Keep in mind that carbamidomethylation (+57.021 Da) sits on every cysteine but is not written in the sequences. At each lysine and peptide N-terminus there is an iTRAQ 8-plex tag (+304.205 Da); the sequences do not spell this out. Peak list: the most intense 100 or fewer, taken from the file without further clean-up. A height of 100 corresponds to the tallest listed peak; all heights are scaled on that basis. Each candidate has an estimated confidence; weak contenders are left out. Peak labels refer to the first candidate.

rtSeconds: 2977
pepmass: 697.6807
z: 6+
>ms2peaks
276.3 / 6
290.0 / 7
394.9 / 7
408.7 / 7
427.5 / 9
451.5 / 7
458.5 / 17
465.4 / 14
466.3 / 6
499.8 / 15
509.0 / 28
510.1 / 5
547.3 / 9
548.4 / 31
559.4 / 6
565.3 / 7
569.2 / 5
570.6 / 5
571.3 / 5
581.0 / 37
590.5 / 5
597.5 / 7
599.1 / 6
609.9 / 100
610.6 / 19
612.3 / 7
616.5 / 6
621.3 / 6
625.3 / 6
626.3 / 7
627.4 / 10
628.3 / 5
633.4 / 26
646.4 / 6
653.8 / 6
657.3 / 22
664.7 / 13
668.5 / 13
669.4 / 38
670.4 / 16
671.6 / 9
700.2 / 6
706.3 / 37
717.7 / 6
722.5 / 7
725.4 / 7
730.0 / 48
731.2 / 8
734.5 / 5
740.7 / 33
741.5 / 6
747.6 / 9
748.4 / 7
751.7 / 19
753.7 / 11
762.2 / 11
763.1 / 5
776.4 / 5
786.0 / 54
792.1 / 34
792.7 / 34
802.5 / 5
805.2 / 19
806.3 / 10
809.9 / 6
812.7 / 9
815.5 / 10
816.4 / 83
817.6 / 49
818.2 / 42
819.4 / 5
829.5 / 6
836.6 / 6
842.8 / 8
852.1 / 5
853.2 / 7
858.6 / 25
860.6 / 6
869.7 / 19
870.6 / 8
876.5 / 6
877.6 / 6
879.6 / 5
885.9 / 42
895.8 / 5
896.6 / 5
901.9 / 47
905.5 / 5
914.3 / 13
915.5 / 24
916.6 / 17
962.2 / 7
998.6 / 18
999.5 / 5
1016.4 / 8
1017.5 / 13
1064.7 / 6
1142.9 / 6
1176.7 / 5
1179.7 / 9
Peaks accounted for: 458.5 (b5 2+); 465.4 (b1); 466.3 (b1 iso1); 509.0 (b6 2+); 612.3 (b2); 657.3 (y16 3+); 668.5 (y9 2+); 669.4 (b3); 670.4 (b3 iso1); 706.3 (y17 3+); 730.0 (y18 3+); 753.7 (y11 2+ or y19 3+); 792.1 (y20 3+); 816.4 (b4); 817.6 (b4 iso1); 858.6 (y22 3+); 901.9 (y23 3+); 914.3 (y14 2+); 915.5 (b5); 916.6 (b5 iso1); 998.6 (b6-H2O); 999.5 (b6-H2O iso1); 1016.4 (b6); 1179.7 (b7)
Matches:
* CFGFVTYSNVEEADAAM(ox)AASPHAVDGNTVELKR, 99%
Modified residues: oxidation on M17 | Theoretical neutral mass: 4180.0455 Da | Cleavages seen: 15 of 32 | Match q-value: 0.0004 | From protein: Heterogeneous nuclear ribonucleoprotein A0 (Hnrnpa0, A0ABK0LU98) | Precursor neutral mass: 4180.041 Da | Stretches of unproven order: S8-V10, E12-A13, D14-A15, S20-V24, D25-R33

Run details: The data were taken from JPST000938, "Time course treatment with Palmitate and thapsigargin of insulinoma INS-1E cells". Sample: Rattus rattus. Sample details: material: INS-1E insulinoma cells; strain: INS-1E. Cleaved with trypsin. Mass spectrometer LTQ Orbitrap Velos, fragmentation CID. Fragment m/z values are accurate only to about 0.5.